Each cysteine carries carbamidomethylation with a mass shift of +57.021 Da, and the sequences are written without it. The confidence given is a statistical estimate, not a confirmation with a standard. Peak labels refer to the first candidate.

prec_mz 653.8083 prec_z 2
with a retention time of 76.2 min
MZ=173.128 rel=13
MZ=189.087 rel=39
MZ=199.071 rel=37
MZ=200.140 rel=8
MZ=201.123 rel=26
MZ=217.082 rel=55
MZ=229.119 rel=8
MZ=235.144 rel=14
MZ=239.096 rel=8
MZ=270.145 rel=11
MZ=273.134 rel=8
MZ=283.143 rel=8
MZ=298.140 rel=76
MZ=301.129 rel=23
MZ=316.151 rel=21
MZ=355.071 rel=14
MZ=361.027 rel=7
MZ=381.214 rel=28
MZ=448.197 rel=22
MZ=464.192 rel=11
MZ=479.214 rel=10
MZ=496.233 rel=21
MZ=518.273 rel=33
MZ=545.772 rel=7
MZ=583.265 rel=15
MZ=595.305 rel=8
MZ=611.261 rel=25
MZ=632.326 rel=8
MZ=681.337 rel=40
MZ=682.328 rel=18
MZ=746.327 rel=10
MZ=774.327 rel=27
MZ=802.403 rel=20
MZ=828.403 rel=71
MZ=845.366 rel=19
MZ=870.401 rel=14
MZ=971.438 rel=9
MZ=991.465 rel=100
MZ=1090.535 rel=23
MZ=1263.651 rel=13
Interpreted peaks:
991.465,y7
298.140,b3-H2O
828.403,y6
217.082,b2
681.337,y5
189.087,a2
199.071,b2-H2O
518.273,y4
381.214,y3
201.123,y2-NH3
611.261,int(YFYH)
301.129,int(YH)
1090.535,y8
448.197,int(FYH)
316.151,b3
496.233,y7(2+)
464.192,int(YHY)
479.214,b4
200.140,y2-H2O
273.134,int(YH-CO)
545.772,y8(2+)
Matches:
1. DTVYFYHYAK | 99%
Formula: C64H83N13O17; Monoisotopic mass: 1305.6030 Da; Intensity explained: 74%; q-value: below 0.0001; Organism: Aquifex aeolicus; Measured neutral mass: 1305.602 Da; Residues whose order the peaks leave open: D1-T2, Y8-K10

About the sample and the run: The material is from Aquifex aeolicus. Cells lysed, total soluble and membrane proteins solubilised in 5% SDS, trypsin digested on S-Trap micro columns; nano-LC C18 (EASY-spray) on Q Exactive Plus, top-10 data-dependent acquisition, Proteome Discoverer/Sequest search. Recorded for this sample: strain: VF5; material: cells; medium: SME mineral medium with H2/CO2 and thiosulfate; time: late exponential phase; extract: soluble fraction. Proteins were subjected to digestion with trypsin. MS2 fragmentation method: HCD.